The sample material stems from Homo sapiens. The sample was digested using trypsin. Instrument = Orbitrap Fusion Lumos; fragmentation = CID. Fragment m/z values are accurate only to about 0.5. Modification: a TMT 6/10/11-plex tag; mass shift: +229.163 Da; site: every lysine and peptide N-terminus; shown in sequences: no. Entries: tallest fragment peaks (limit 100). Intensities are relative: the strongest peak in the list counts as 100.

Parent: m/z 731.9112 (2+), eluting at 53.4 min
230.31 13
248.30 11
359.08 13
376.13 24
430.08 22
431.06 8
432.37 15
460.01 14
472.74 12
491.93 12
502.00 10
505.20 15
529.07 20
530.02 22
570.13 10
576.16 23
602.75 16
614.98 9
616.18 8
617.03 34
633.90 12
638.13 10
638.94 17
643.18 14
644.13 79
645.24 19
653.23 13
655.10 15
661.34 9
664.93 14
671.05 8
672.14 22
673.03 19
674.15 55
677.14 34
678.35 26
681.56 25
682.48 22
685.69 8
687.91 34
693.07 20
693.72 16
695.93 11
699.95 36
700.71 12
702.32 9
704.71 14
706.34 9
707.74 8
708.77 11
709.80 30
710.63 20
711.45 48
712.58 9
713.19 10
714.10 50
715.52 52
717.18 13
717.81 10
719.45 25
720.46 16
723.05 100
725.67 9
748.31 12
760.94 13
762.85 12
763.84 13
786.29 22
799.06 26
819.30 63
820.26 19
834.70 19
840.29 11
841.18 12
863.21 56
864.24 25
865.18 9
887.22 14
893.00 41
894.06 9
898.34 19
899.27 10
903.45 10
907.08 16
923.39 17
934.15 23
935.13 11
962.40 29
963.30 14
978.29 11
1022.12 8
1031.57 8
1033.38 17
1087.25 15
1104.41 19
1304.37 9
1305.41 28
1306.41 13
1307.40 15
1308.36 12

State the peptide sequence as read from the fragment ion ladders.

The precursor at m/z 731.9112, charge 2+, has a neutral mass of 1461.808 Da.

Series: y; read from: C-terminus; start: water plus a proton (19.018):
y1 376.13: +357.11 = K(+229.16)
y2 505.20: +129.07 = E
y3 576.16: +70.96 = A
y4 677.14: +100.98 = T
y5 748.31: +71.17 = A
y6 819.30: +70.99 = A
y8 1033.38: +214.08 = tentatively D + V, or L/I + T, order unknown
y9 1104.41: +71.03 = A
MH+ - last y ion: 358.41 = E with the terminal +229.16

Reading from the N-terminal end, the b series starts at a proton (1.007):
b1 359.08: +358.07 = E with the terminal +229.16
b2 430.08: +71.00 = A
b3 529.07: +98.99 = V
b4 644.13: +115.06 = D
b6 786.29: +142.16 = tentatively A + A
b7 887.22: +100.93 = T
Difference between MH+ less water and the last b ion: 557.58 = an unassigned stretch

Peptide match EAVDAATAEK; calc. mass 1461.808 Da.

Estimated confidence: 99%
Peak identities: 359.08: b1, 376.13: y1, 430.08: b2, 431.06: b2 M+1, 505.20: y2, 529.07: b3, 576.16: y3, 644.13: b4, 645.24: b4 M+1, 677.14: y4, 723.05: parent-H2O²⁺, 748.31: y5, 786.29: b6, 819.30: y6, 820.26: y6 M+1, 887.22: b7, 1033.38: y8, 1104.41: y9